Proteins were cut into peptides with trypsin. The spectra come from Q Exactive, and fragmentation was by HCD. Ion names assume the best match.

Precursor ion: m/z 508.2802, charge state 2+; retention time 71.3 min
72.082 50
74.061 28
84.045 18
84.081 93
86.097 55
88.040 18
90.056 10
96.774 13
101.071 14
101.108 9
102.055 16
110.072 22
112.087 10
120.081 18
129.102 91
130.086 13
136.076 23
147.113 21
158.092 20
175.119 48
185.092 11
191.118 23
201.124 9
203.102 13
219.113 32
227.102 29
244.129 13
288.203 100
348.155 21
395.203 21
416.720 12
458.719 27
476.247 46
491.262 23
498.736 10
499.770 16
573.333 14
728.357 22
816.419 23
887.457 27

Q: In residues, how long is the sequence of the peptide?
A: Peptide length = 9 residues.

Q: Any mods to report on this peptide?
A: No, there is none to report.

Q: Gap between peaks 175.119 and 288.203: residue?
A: The residue mass of leucine or isoleucine (L/I) is 113.084, which matches the gap of 113.084.

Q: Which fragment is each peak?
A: [(175.119, "y1 +R"), (288.203, "y2 +L"), (573.333, "y5 +GID"), (816.419, "y7 +NE"), (887.457, "y8 +A"), (728.357, "b7"), (158.092, "y1-NH3"), (101.108, "a1"), (499.770, "p-NH3++"), (84.045, "E-H2O immonium"), (84.081, "K-NH3 immonium"), (86.097, "L/I immonium"), (88.040, "D immonium"), (102.055, "E immonium"), (112.087, "R-NH3 immonium")]

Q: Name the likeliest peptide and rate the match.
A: KANEGIDLR (99%)

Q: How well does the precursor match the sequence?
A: We calculate m/z 508.2802, so the error is 0.0 ppm.

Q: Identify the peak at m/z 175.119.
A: It is y1 at m/z 175.119: the last residue (R), charge 1+.

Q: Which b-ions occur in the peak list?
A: b7.